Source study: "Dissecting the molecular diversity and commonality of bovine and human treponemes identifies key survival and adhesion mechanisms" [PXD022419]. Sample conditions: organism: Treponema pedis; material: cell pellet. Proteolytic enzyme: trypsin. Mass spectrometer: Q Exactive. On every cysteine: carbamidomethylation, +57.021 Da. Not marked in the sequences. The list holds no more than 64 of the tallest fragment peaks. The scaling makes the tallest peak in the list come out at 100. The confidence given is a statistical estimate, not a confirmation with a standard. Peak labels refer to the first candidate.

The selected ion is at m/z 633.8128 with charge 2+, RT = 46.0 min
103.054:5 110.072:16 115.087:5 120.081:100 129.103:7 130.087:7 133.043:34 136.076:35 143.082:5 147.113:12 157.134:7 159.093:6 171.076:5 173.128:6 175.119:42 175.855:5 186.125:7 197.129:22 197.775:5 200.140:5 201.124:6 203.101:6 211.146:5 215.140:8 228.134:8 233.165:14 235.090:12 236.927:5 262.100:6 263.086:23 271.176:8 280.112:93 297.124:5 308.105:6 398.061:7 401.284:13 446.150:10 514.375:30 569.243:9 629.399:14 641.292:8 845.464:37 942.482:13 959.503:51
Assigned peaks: y_1 (175.119) | y_3 (401.284) | y_4 (514.375) | y_5 (629.399) | y_7 (845.464) | y_8 (959.503) | b_2 (308.105) | y_2-NH3 (271.176) | y_8-NH3 (942.482) | a_1 (133.043) | a_2 (280.112) | internal NSED (446.150) | immonium F (120.081)
Top candidate: CFNSEDILIR
Reliability: 0.99
Mods: only the fixed ones; Monoisotopic mass: 1265.6074 Da; Precursor error: +2.9 ppm; Cleavages seen: 6 of 9; Protein: diguanylate cyclase (TPE_0509, S5ZSE2); Position in protein: 230-239; Measured neutral mass: 1265.611 Da